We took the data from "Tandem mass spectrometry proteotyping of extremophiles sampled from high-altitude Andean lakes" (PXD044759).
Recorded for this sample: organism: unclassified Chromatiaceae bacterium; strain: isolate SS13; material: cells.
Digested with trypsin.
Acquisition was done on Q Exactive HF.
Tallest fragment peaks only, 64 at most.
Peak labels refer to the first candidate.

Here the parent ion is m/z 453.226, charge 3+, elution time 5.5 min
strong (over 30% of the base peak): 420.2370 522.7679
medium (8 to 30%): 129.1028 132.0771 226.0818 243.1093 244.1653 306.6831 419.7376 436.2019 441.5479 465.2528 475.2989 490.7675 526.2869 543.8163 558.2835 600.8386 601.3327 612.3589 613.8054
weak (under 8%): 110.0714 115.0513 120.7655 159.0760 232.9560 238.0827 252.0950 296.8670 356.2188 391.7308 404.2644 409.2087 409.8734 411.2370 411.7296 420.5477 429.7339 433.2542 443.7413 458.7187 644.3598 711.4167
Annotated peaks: 404.2644: y(3) +TRK, 475.2989: y(4) +A, 612.3589: y(5) +H, 306.6831: y(5)(2+), 711.4167: y(6) +V, 356.2188: y(6)(2+), 429.7339: y(7)(2+) +M(+15.99), 465.2528: y(8)(2+) +A, 522.7679: y(9)(2+) +D, 558.2835: y(10)(2+) +A, 243.1093: b(2) +NQ, 129.1028: y(1)-H2O, 433.2542: y(8)-CH4SO(2+), 490.7675: y(9)-CH4SO(2+), 526.2869: y(10)-CH4SO(2+), 613.8054: y(11)-NH3(2+), 226.0818: b(2)-NH3, 110.0714: immonium H
Likeliest peptide: NQADAM(+15.99)VHATRK (99%)
Chemical formula: C54H92N20O19S | Theoretical neutral mass: 1356.6568 Da | Backbone bonds with an ion: 8 of 11 | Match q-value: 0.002 | Observed mass: 1356.656 Da